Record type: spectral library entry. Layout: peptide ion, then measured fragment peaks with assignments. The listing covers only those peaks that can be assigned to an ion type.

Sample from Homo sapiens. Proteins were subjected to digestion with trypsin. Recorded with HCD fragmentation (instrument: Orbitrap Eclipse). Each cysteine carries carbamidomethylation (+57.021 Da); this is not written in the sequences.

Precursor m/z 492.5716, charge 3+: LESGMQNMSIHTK
129.10 25 y1-18
130.08 5 y1-17
147.11 14 y1
215.14 100 a2
221.10 5 internal HT-18
239.11 14 internal HT
243.13 50 b2
248.16 27 y2
251.15 6 internal IH
260.11 9 internal MQ
274.10 7 internal ESG
276.10 11 internal SGM
317.13 6 internal GMQ
338.18 13 internal SIH
367.21 20 y3-18
385.22 45 y3
404.16 8 internal SGMQ
470.73 11 y8-18^2+
479.75 7 y8^2+
498.30 17 y4
518.22 9 b5
567.33 10 y5-18
573.78 7 y10^2+
585.34 64 y5
608.29 10 y11-18^2+
608.79 22 y11-17^2+
617.29 54 y11^2+
672.81 11 y12-18^2+
673.30 11 y12-17^2+
681.81 14 y12^2+
716.38 30 y6
812.42 9 y7-18
813.39 15 y7-17
830.42 45 y7
941.45 22 y8-17
958.48 20 y8
Certainty: 99%